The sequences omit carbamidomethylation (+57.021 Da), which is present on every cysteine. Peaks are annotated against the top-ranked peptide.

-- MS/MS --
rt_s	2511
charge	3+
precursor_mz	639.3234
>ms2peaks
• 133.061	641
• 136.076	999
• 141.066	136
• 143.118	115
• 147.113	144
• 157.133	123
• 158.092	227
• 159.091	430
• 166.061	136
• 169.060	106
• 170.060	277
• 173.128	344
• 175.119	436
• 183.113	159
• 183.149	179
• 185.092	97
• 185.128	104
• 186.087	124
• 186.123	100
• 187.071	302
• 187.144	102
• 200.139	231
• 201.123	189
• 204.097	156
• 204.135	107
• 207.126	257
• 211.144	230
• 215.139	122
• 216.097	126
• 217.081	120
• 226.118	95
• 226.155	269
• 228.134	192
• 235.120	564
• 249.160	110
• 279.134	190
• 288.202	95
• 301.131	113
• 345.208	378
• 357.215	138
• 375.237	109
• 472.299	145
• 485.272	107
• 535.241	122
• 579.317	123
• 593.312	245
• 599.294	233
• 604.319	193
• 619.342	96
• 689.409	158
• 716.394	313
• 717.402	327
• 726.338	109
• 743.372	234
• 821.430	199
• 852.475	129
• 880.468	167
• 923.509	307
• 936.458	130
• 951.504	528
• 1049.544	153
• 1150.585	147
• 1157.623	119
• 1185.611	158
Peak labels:
- 133.061: y1
- 204.097: y2
- 604.319: b5
- 717.402: b6
- 880.468: b7
- 951.504: b8
- 1185.611: b10
- 593.312: b10²⁺
- 743.372: b12²⁺
- 186.087: y2-H2O
- 187.071: y2-NH3
- 249.160: a2
- 689.409: a6
- 852.475: a7
- 923.509: a8
- 1157.623: a10
- 535.241: internal-PHWN
- 136.076: imm Y
- 159.091: imm W
Proposed peptide: LYRNGIYAPHWNINAN (very high)
Chemical formula: C88H126N26O23
Calculated monoisotopic mass: 1914.9489 Da
Intensity explained: 40%
Bond coverage: 8 of 15
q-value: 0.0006
Neutral mass: 1914.948 Da
Cleavage: one end was not made by the enzyme
Stretches of unproven order: L1-G5, P9-H10, W11-N12, I13-N14

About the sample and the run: Protease: trypsin. These are HCD spectra.